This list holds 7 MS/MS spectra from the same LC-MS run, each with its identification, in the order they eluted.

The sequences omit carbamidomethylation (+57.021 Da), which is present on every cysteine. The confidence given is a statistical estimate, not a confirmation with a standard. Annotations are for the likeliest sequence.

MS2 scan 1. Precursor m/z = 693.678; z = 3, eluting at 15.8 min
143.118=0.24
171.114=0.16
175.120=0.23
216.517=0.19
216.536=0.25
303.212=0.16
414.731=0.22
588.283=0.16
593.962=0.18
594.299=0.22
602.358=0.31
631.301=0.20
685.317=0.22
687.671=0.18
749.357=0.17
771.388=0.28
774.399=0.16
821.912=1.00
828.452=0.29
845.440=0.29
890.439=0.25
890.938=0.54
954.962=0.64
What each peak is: y1 175.120 | y6 602.358 | y8 828.452 | y8²⁺ 414.731 | y15²⁺ 771.388 | y16²⁺ 821.912 | y17²⁺ 890.439 | y17³⁺ 593.962 | y18²⁺ 954.962 | b2 171.114 | a2 143.118 | parent-H2O³⁺ 687.671 | y17³⁺ M+1 594.299
Candidate peptides: {"AVEHTAERGEGNPESVAVAR": "90%"}
Calculated monoisotopic mass: 2078.0141 Da
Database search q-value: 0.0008
Order not fixed by the main ion series: A1-V2, A6-N12, P13-E14, S15-A19

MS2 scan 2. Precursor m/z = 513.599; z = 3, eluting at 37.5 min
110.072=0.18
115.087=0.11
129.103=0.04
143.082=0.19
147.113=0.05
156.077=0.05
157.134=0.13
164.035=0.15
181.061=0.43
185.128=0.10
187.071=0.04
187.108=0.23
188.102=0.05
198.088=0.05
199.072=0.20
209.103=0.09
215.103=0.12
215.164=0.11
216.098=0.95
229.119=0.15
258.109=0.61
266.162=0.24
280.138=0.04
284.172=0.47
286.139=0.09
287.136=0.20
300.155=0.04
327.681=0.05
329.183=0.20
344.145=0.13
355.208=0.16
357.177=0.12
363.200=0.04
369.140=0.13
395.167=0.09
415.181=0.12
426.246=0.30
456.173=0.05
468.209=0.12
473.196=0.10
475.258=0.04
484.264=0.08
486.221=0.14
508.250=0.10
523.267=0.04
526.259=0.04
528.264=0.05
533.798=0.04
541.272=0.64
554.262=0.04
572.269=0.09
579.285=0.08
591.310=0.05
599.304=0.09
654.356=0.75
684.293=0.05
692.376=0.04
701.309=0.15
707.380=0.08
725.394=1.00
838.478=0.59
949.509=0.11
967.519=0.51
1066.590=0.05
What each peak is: y1 147.113 | y2 284.172 | y3 355.208 | y4 426.246 | y5 541.272 | y6 654.356 | y6²⁺ 327.681 | y7 725.394 | y7²⁺ 363.200 | y8 838.478 | y9 967.519 | y9²⁺ 484.264 | y10 1066.590 | y10²⁺ 533.798 | y11²⁺ 591.310 | b2 216.098 | b3 287.136 | b5 473.196 | b6 572.269 | b7 701.309 | y1-H2O 129.103 | y2-H2O 266.162 | y5-H2O 523.267 | y7-H2O 707.380 | y9-H2O 949.509 | y9-H2O²⁺ 475.258 | b2-H2O 198.088 | b2-NH3 199.072 | b5-NH3 456.173 | b6-H2O 554.262 | a2 188.102 | internal-AA-CO 115.087 | internal-AA 143.082 | internal-LA-CO 157.134 | internal-LA 185.128 | internal-AD 187.071 | internal-DV-CO 187.108 | internal-AH 209.103 | internal-DV 215.103 | internal-VE 229.119 | internal-AAD 258.109 | internal-AAH 280.138 | internal-ADV 286.139 | internal-ALD 300.155 | internal-DVE 344.145 | internal-AADV 357.177 | internal-DAAH 395.167 | internal-ADVE 415.181 | imm. H 110.072
Candidate peptides: {"SQAADVELALDAAHK": "99%"}
Calculated monoisotopic mass: 1537.7736 Da
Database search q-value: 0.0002
Order not fixed by the main ion series: S1-Q2

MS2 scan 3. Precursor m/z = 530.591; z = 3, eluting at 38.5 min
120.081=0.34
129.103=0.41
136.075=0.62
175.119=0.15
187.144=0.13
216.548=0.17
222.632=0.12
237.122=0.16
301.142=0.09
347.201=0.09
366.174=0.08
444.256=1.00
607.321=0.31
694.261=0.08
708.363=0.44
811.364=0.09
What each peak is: y1 175.119 | y3 347.201 | y4 444.256 | y4²⁺ 222.632 | y5 607.321 | y6 708.363 | b7 811.364 | imm. F 120.081 | imm. Y 136.075
Candidate peptides: {"SKDFFDAATYPTAR": "90%"}
Calculated monoisotopic mass: 1588.7522 Da
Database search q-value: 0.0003
Order not fixed by the main ion series: S1-A7, T12-A13

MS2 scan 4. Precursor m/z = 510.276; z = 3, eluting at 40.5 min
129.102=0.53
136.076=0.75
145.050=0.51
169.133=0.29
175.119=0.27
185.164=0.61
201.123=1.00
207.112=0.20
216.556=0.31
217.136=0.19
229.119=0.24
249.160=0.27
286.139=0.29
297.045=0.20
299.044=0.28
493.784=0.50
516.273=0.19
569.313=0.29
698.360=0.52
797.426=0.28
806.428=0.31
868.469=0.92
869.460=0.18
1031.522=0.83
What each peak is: y1 175.119 | y5 569.313 | y6 698.360 | y7 797.426 | y8 868.469 | y9 1031.522 | y9²⁺ 516.273 | b2 229.119 | b3 286.139 | a2 201.123 | imm. Y 136.076
Candidate peptides: {"VEGVIYAVESHGIR": "99%"}
Calculated monoisotopic mass: 1527.8045 Da
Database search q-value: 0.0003
Order not fixed by the main ion series: V1-E2, V4-I5, S10-I13

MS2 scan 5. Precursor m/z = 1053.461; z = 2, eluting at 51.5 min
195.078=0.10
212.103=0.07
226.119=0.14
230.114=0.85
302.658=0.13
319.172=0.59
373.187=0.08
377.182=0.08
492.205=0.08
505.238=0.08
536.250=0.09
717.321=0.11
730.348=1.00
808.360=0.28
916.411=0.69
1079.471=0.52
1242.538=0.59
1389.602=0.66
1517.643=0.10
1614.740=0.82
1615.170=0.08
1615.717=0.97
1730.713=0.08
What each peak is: y3 319.172 | y5 505.238 | y7 730.348 | y9 916.411 | y12 1389.602 | y14 1517.643 | y15 1614.740 | b2 230.114 | b3 377.182 | b4 492.205 | b7 717.321 | b2-H2O 212.103 | internal-PQ 226.119
Candidate peptides: {"TQFDPGAYYFGEPQADGSR": "95%"}
Calculated monoisotopic mass: 2104.9126 Da
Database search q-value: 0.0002
Order not fixed by the main ion series: T1-Q2, G6-A7, Y8-F10, G11-E12, P13-Q14, A15-D16, G17-R19

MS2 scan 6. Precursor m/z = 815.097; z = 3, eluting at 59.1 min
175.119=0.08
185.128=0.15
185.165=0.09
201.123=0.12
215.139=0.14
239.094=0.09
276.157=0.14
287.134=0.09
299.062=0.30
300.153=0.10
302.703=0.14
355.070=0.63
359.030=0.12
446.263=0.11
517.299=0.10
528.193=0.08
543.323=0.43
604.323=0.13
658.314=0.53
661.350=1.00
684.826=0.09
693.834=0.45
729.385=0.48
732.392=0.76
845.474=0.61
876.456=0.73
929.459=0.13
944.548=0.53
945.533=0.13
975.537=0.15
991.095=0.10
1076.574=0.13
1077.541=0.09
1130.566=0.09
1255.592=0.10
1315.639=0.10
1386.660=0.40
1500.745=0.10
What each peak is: y2 276.157 | y4 446.263 | y5 517.299 | y6 604.323 | y7 661.350 | y8 732.392 | y9 845.474 | y10 944.548 | b8 929.459 | b12 1315.639 | b12²⁺ 658.314 | b13 1386.660 | b13²⁺ 693.834 | b13-H2O²⁺ 684.826 | internal-LA 185.128 | internal-SL 201.123 | internal-AGSA 287.134
Candidate peptides: {"LNELRGDMSLADAIVLAGSAAVEK": "90%"}
Calculated monoisotopic mass: 2442.2788 Da
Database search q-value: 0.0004
Order not fixed by the main ion series: L1-M8, S9-D12, A21-V22, E23-K24

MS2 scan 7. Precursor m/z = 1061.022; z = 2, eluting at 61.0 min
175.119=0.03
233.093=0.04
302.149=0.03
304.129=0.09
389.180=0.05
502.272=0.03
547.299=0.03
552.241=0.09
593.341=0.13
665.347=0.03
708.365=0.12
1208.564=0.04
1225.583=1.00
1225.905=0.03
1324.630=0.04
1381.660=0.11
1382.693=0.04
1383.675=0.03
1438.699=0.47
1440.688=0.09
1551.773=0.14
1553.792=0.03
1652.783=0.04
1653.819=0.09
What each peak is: y1 175.119 | y5 593.341 | y6 708.365 | y11 1225.583 | y12 1324.630 | y13 1381.660 | y14 1438.699 | y15 1551.773 | y11-NH3 1208.564 | b2-H2O 233.093 | b3-H2O 304.129 | b5-H2O 552.241
Candidate peptides: {"YSAFTIGGVPFSADDFLASR": "90%"}
Calculated monoisotopic mass: 2120.0215 Da
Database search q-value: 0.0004
Order not fixed by the main ion series: Y1-T5, P10-D14, F16-S19

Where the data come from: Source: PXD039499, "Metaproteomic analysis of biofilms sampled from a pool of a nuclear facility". Bead-beating extraction, short SDS-PAGE band, reduction and alkylation, trypsin digestion; nanoLC on C18, 60 min gradient, Q Exactive HF data-dependent top20. Experimental condition: organism: biofilm bacterial community (Sphingomonas, Caulobacter, Acidovorax); material: biofilm scraped from pool wall; setting: storage pool for radioactive materials in a nuclear facility. Digestion: trypsin. Data were collected on Q Exactive HF.